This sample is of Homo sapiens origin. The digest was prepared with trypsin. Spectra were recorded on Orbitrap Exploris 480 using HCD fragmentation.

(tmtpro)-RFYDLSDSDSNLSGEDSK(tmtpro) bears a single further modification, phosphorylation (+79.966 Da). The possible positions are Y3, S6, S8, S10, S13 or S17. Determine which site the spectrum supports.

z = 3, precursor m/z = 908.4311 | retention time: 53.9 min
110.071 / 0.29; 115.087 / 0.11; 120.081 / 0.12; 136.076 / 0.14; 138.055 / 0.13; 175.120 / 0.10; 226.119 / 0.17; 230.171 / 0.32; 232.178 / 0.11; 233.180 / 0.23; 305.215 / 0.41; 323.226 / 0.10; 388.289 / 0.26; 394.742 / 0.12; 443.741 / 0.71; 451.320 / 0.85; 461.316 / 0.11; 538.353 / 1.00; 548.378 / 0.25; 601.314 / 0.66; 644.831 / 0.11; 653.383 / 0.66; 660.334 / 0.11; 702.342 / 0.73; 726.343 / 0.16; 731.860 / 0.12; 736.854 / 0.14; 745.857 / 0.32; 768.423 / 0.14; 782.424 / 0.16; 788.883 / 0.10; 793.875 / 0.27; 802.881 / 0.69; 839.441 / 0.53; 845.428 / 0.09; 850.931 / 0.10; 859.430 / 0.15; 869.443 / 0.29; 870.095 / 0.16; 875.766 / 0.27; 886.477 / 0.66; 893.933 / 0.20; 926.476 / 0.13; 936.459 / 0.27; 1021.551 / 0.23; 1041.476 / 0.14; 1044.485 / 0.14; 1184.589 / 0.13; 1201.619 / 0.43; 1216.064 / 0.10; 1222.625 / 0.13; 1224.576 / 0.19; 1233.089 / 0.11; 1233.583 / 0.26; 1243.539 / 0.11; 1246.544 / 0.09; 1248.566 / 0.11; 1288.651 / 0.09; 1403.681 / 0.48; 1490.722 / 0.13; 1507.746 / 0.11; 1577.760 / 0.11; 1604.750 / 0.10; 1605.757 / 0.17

The modification is located at S13, i.e. (tmtpro)-RFYDLSDSDSNLS(ph)GEDSK(tmtpro). Modification at S13 explains b10^2 at 745.857, b11^2 at 802.881 and y8 at 1233.583; modification at S10 does not. The ions y2 at 538.353, y3 at 653.383 and y5 at 839.441 fit S13 and not S17. b9^2 at 702.342, b11^2 at 802.881 and b9 at 1403.681 can be explained by S13 but not by S8.

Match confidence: 0.95
Peak identities:
* 120.08 = imm. F
* 136.08 = imm. Y
* 305.22 = whole tag
* 443.74 = b4^2
* 451.32 = y1
* 461.32 = b1
* 538.35 = y2
* 601.31 = b7^2
* 644.83 = b8^2
* 653.38 = y3
* 702.34 = b9^2
* 736.85 = b10-18^2
* 745.86 = b10^2
* 782.42 = y4
* 793.88 = b11-18^2
* 802.88 = b11^2
* 839.44 = y5
* 859.43 = b12^2
* 869.44 = b4-17
* 875.77 = parent-98^3
* 886.48 = b4
* 893.93 = b13-98^2
* 1021.55 = y7-98
* 1044.49 = b16-98^2
* 1184.59 = b7-17
* 1201.62 = b7
* 1222.63 = y9-98
* 1233.58 = y8
* 1288.65 = b8
* 1403.68 = b9
* 1490.72 = b10
* 1604.75 = b11
* 1605.76 = b11 13C